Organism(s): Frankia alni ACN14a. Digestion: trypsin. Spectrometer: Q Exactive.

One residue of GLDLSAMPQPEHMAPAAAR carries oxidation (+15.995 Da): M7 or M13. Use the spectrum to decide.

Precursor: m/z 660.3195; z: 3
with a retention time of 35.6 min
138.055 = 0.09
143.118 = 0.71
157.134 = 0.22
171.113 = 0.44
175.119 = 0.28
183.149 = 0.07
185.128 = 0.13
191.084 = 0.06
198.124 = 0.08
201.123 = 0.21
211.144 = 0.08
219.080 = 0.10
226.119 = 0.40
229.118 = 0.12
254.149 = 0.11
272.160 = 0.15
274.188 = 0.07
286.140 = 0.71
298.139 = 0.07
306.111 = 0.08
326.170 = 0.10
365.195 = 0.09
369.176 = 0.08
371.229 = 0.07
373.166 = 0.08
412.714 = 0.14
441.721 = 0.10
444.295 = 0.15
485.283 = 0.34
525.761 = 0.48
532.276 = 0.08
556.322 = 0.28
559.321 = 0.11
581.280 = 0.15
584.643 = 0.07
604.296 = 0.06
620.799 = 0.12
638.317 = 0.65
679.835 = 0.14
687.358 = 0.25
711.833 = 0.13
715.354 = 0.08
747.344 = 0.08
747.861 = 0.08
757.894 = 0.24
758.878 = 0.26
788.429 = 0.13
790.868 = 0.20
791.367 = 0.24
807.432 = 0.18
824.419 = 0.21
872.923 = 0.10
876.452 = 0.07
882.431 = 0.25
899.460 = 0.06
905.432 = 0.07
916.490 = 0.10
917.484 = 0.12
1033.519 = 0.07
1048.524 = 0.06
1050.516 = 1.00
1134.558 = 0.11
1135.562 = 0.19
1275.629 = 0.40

M7 is the site: GLDLSAM(ox)PQPEHMAPAAAR. Take y_10^2 at 525.761, y_12^2 at 638.317 and y_10 at 1050.516: this evidence fits M7 and not M13.

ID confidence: very high, 99%
Identified fragments: 143.118 is a_2 | 171.113 is b_2 | 175.119 is y_1 | 191.084 is internal-AM(ox)-28 | 198.124 is internal-PQ-28 | 201.123 is internal-LS | 219.080 is internal-AM(ox) | 226.119 is internal-PQ | 229.118 is internal-LD | 286.140 is b_3 | 306.111 is internal-SAM(ox) | 412.714 is y_8^2 | 485.283 is y_5 | 525.761 is y_10^2 | 556.322 is y_6 | 581.280 is y_11-17^2 | 638.317 is y_12^2 | 679.835 is y_13-64^2 | 687.358 is y_7 | 711.833 is y_13^2 | 790.868 is y_15^2 | 791.367 is y_15^2 M+1 | 824.419 is y_8 | 1050.516 is y_10 | 1275.629 is y_12
Probably co-isolated: AISMQQTDGLVR (2+, m/z 659.84): 185.128 is b_2 | 272.160 is b_3 | 274.188 is y_2 | 444.295 is y_4 | 559.321 is y_5 | 788.429 is y_7 | 916.490 is y_8 | 1134.558 is y_10